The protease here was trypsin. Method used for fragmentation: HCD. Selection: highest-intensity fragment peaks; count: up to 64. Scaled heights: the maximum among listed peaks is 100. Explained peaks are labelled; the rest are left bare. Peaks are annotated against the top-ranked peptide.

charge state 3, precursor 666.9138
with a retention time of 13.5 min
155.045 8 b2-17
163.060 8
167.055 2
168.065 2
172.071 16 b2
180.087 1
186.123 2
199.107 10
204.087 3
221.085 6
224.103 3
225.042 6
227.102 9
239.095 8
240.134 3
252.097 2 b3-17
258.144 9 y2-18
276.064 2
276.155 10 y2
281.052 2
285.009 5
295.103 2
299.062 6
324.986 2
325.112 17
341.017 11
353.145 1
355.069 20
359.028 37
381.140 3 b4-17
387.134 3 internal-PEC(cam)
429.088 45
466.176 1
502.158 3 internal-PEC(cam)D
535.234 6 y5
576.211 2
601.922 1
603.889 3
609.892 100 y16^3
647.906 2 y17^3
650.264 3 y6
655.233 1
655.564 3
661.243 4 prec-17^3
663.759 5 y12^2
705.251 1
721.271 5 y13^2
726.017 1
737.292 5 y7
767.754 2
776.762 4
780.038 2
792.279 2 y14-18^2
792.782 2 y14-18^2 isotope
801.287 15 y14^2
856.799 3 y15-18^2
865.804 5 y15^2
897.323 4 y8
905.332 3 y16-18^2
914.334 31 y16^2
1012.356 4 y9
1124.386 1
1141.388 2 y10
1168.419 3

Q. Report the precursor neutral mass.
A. 1997.720 Da = 3 × (m/z − 1.00728).

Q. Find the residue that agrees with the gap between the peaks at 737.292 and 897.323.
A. Gap: 160.031 | Match: cysteine (C) with carbamidomethylation | Residue mass: 160.031

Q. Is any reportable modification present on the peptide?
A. Yes. Modification entry: carbamidomethylation on C5 and carbamidomethylation on C11.

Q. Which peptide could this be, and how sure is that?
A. GNPEC(cam)DGKEDC(cam)SDGSDEK [0.99]